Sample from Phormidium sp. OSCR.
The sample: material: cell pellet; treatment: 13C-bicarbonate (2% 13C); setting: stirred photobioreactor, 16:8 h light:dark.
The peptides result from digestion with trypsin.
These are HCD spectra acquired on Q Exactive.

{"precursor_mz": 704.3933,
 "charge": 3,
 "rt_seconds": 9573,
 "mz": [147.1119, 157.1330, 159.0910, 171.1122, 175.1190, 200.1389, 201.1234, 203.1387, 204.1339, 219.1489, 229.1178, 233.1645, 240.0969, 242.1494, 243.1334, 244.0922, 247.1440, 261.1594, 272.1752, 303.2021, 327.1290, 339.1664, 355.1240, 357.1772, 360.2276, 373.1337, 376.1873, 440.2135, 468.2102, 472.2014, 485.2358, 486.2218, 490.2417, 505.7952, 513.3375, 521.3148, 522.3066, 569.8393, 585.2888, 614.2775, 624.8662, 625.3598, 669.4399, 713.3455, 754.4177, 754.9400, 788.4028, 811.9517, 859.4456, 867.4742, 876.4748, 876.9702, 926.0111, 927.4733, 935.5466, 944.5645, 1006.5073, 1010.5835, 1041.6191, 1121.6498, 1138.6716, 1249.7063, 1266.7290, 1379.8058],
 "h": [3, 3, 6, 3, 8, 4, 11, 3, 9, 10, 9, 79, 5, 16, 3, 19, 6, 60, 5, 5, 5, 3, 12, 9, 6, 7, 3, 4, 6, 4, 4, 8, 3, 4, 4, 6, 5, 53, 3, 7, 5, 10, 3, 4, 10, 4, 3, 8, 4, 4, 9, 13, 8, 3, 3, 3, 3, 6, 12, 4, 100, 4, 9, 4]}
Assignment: LFVEDGALQPPFQRPIVGK
Confidence in the match: high
Not ruled out: -
Mods: none
Precursor error: +0.3 ppm
Backbone bonds with an ion: 13 of 18
Precursor neutral mass: 2110.158 Da
Residues whose order the peaks leave open: L1-F2, D5-A7, F12-Q13, P15-I16
Peak labels: 147.1119 (y1); 204.1339 (y2); 303.2021 (y3); 513.3375 (y5); 669.4399 (y6); 944.5645 (y8); 1041.6191 (y9); 521.3148 (y9^2); 1138.6716 (y10); 569.8393 (y10^2); 1266.7290 (y11); 1379.8058 (y12); 811.9517 (y15^2); 876.4748 (y16^2); 926.0111 (y17^2); 261.1594 (b2); 360.2276 (b3); 1121.6498 (y10-17); 1249.7063 (y11-17); 625.3598 (y11-17^2); 867.4742 (y16-18^2); 233.1645 (a2); 201.1234 (int. VE-28); 219.1489 (int. FV-28); 229.1178 (int. VE); 242.1494 (int. LQ); 244.0922 (int. DGA); 247.1440 (int. FV); 357.1772 (int. DGAL); 373.1337 (int. EDGA); 376.1873 (int. FVE); 876.9702 (y16^2+i)